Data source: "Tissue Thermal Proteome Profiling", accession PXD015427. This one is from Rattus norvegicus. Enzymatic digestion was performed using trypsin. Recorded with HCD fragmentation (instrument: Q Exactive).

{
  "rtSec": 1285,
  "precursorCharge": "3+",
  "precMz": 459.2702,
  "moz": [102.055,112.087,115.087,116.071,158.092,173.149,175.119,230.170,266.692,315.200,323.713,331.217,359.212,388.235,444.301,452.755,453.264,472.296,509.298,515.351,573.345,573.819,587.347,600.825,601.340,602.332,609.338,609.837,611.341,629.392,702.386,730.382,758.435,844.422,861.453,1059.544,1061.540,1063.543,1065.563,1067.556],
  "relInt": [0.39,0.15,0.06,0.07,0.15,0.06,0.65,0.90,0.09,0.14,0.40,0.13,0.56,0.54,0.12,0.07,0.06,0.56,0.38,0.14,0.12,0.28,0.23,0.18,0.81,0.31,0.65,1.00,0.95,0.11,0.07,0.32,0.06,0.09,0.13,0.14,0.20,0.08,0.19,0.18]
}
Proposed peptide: (tmt)-ELEENK(tmt)R
Confidence in the match: high
Modified residues: a TMT 6/10/11-plex tag on the N-terminus and a TMT 6/10/11-plex tag on K6
Elemental formula: C53[13C]8H104N14[15N]2O19
Calculated monoisotopic mass: 1374.7873 Da
Matched intensity: 60%
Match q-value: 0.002
Observed mass: 1374.789 Da
Assigned peaks:
- imm(E), 102.06
- imm(R-NH3), 112.09
- y1-NH3, 158.09
- y1, 175.12
- whole tag, 230.17
- y2++, 266.69
- y3-NH3++, 315.20
- y3++, 323.71
- a1, 331.22
- b1, 359.21
- y4++, 388.24
- a2, 444.30
- y5++, 452.76
- p-H2O+++, 453.26
- b2, 472.30
- y6++, 509.30
- y2-NH3, 515.35
- a3, 573.35
- b3, 601.34
- y3-NH3, 629.39
- a4, 702.39
- b4, 730.38
- y4-NH3, 758.44
- b5, 844.42